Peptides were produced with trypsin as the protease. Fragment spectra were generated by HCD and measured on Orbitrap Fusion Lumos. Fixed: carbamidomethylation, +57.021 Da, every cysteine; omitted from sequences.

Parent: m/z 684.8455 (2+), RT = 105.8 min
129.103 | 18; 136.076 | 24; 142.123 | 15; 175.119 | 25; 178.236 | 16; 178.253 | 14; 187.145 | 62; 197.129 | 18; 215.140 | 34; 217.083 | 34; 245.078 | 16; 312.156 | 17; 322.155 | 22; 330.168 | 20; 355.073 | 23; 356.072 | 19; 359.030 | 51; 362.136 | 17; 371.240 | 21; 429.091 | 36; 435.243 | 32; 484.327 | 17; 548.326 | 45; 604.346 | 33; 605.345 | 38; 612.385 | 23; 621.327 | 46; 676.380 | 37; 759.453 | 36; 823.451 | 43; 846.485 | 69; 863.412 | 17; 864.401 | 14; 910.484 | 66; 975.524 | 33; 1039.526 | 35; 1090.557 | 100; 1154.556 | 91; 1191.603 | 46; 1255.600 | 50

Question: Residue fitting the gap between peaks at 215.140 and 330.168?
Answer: The peaks are 115.028 apart, matching aspartate (D) with residue mass 115.027.

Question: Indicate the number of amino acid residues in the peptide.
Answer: Residue count: 11.

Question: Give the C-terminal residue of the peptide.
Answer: The residue is arginine (R).

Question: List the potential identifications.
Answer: ITDESFQLLM[Oxidation]R (very strong, 99%)

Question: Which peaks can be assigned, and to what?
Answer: y1 (175.12), a2 (187.15), b2-H2O (197.13), b2 (215.14), int(TD) (217.08), int(DE) (245.08), b3-H2O (312.16), y2 (322.16), b3 (330.17), y3-CH4SO (371.24), y3 (435.24), y4-CH4SO (484.33), y4 (548.33), y5-CH4SO (612.39), y5 (676.38), y6-CH4SO (759.45), y6 (823.45), y7-CH4SO (846.49), y7 (910.48), y8-CH4SO (975.52), y8 (1039.53), y9-CH4SO (1090.56), y9 (1154.56), y10-CH4SO (1191.60), y10 (1255.60)

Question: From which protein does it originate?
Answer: Glucose-6-phosphate isomerase (gpi-1, Q7K707), residues 94 to 104.

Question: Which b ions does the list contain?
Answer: b2 and b3.

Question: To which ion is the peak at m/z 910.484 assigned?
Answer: That peak, m/z 910.484, is y7: the last 7 residues (SFQLLMR), charge 1+.

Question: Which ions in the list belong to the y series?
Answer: y1, y2, y3, y4, y5, y6, y7, y8, y9 and y10.